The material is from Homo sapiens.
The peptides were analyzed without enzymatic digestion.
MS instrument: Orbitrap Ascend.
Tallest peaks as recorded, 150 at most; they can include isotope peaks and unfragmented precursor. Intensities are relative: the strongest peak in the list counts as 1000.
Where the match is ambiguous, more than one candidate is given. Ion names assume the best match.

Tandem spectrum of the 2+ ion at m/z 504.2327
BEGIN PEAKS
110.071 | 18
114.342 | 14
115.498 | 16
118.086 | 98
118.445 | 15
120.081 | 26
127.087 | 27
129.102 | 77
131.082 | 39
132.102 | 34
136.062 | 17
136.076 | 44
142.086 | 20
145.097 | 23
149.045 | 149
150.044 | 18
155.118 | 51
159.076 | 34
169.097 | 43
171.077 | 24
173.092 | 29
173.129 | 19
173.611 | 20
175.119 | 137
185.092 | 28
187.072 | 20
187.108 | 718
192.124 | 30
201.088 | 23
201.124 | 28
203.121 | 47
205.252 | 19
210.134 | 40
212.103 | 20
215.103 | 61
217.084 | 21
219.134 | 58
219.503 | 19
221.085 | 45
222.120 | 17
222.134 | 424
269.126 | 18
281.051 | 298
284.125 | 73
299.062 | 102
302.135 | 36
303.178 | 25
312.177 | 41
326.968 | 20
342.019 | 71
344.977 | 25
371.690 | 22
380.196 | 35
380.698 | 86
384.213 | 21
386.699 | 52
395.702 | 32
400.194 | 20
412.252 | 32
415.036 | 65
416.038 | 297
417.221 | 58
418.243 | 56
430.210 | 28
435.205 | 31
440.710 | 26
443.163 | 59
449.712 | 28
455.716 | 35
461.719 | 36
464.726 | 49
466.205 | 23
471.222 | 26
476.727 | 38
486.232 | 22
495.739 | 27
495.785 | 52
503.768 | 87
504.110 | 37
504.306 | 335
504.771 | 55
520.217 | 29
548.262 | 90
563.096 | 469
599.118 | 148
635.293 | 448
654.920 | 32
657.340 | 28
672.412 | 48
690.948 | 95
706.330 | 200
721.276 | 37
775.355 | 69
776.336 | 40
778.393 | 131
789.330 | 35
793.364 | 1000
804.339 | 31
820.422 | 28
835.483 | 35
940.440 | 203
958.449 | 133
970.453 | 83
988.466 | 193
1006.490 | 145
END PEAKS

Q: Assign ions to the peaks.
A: 175.119 = y1, 303.178 = y2, 417.221 = y3, 548.262 = y4, 635.293 = y5, 706.330 = y6, 793.364 = y7, 215.103 = b2, 302.135 = b3, 400.194 = y3-17, 775.355 = y7-18, 776.336 = y7-17, 284.125 = b3-18, 187.108 = a2

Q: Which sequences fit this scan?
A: DVSASMNQR 99%

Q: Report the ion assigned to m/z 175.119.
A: The peak at m/z 175.119 is the ion y1, which here means the last residue (R), charge 1+.